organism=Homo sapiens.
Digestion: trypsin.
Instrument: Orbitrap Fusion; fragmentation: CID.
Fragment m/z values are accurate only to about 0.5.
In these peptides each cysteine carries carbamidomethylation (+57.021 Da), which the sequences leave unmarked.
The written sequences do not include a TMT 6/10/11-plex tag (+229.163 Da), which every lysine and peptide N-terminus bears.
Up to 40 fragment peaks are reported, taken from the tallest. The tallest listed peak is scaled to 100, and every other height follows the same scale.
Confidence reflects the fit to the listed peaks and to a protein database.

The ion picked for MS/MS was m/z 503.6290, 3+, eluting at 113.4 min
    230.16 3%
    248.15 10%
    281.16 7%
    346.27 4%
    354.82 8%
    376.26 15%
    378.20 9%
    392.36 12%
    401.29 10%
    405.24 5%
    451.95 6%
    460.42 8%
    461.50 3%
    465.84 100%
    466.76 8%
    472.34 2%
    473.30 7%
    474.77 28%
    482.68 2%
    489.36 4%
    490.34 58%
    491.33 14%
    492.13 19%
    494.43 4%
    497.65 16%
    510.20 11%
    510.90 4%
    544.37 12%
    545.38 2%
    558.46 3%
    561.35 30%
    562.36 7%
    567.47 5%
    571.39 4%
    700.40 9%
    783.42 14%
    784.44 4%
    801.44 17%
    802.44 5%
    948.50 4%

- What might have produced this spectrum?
  * EIVETFANK - 99%

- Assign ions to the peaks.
  376.26 (y1 +K); 490.34 (y2 +N); 561.35 (y3 +A); 281.16 (y3 2+); 354.82 (y4 2+ +F); 405.24 (y5 2+ +T); 571.39 (b3 +EIV); 700.40 (b4 +E); 801.44 (b5 +T); 401.29 (b5 2+); 948.50 (b6 +F); 474.77 (b6 2+); 473.30 (y2-NH3); 544.37 (y3-NH3); 783.42 (b5-H2O); 392.36 (b5-H2O 2+); 465.84 (b6-H2O 2+); 558.46 (b8-H2O 2+); 510.20 (b7 2+ or y7-H2O 2+); 497.65 (parent-H2O 3+); 491.33 (y2 isotope); 545.38 (y3-NH3 isotope); 562.36 (y3 isotope); 784.44 (b5-H2O isotope); 802.44 (b5 isotope)

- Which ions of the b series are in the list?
  b3, b4, b5 and b6.

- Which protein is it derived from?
  E3 SUMO-protein ligase RanBP2 (RANBP2, P49792), residues 371 to 379.

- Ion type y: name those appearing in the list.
  y1, y2, y3, y4 and y5.